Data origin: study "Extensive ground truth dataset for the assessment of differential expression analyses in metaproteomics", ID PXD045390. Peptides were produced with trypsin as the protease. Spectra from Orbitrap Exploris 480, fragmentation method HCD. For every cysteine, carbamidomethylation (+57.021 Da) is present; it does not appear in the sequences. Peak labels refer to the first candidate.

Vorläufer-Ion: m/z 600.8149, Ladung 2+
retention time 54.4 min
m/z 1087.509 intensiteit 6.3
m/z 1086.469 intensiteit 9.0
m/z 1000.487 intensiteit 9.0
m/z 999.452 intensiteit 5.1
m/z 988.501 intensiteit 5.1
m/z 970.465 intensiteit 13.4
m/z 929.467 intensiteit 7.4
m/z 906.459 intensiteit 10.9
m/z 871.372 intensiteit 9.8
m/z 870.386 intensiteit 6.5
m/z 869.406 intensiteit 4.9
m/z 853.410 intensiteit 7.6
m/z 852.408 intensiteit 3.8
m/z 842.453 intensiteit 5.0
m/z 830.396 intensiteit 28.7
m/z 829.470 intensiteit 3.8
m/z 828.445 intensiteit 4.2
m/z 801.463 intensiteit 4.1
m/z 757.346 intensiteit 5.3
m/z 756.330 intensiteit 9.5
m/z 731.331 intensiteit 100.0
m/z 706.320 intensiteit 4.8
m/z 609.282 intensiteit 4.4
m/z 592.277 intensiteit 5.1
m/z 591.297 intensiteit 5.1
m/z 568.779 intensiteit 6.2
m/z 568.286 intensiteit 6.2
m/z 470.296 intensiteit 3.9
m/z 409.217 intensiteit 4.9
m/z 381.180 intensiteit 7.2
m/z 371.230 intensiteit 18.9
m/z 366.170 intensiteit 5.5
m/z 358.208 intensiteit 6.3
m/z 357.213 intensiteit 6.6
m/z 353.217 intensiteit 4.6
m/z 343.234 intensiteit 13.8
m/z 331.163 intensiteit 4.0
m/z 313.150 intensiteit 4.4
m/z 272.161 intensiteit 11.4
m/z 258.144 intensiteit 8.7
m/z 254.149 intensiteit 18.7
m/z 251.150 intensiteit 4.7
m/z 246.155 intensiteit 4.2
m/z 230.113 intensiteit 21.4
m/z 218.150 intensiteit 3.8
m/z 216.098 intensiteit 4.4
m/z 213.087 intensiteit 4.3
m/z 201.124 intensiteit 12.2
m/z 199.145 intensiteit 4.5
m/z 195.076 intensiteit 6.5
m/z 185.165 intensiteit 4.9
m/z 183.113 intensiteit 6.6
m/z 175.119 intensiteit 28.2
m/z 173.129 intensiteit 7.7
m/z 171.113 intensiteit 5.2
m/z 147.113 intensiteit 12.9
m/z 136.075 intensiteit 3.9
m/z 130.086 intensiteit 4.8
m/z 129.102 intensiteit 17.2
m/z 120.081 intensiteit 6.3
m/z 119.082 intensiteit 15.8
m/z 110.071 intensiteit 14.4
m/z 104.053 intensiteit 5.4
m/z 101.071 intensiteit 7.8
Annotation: {"y1": 175.119, "y6": 731.331, "y6 2+": 366.170, "y7": 830.396, "y8": 929.467, "b2": 201.124, "b3": 272.161, "b4": 371.230, "b5": 470.296, "b2-H2O": 183.113, "b3-H2O": 254.149, "b4-H2O": 353.217, "a2": 173.129, "a4": 343.234, "int AV": 171.113, "int VV": 199.145, "int SAV": 258.144, "int SAVV": 357.213}
Interpretation: LSAVVPSEENR
Conf.: confident, 99%
Other candidates: none found
Modified residues: none
Mass error: +0.5 ppm
Matched intensity: 47%
Backbone bonds with an ion: 5 of 10
Neutral mass: 1199.615 Da
Order not fixed by the main ion series: L1-S2, P6-N10